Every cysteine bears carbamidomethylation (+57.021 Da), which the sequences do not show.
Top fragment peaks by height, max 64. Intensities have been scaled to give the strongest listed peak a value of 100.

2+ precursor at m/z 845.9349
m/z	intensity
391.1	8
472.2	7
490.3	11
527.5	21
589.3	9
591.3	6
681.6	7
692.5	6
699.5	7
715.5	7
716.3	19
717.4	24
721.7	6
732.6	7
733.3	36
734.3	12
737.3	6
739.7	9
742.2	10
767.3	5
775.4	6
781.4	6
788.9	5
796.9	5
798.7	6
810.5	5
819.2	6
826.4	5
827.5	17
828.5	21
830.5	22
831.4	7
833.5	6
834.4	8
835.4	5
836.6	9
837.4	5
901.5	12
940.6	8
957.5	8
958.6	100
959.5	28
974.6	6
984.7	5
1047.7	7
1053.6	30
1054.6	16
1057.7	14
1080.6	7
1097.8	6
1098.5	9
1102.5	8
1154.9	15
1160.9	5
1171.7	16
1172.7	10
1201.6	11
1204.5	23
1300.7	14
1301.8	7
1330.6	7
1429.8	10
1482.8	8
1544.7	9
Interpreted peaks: 490.3 is y4, 589.3 is y5, 717.4 is y6, 830.5 is y7, 901.5 is y8, 958.6 is y9, 1057.7 is y10, 1171.7 is y11, 1300.7 is y12, 1429.8 is y13, 788.9 is y14^2+, 391.1 is b3, 733.3 is b6, 974.6 is b9, 1102.5 is b10, 1201.6 is b11, 1330.6 is b12, 1544.7 is b14, 699.5 is y6-H2O, 940.6 is y9-H2O, 716.3 is b6-NH3, 957.5 is b9-NH3, 734.3 is b6 M+1, 831.4 is y7 M+1, 959.5 is y9 M+1, 1172.7 is y11 M+1, 1301.8 is y12 M+1
Proposed sequence: NFEENVGALQVELTK, probability 99%
Elemental formula: C74H119N19O26 | Error: -1.3 ppm | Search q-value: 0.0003 | Neutral mass: 1689.855 Da | Order taken from the database: L13-T14

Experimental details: Biological source: Ceratopteris richardii. The sample: run type: fraction series; material: frond extract; extract: native extract, size exclusion chromatography. Protease: trypsin. Instrument of acquisition: Orbitrap Fusion. Fragment tolerance: 0.5 m/z.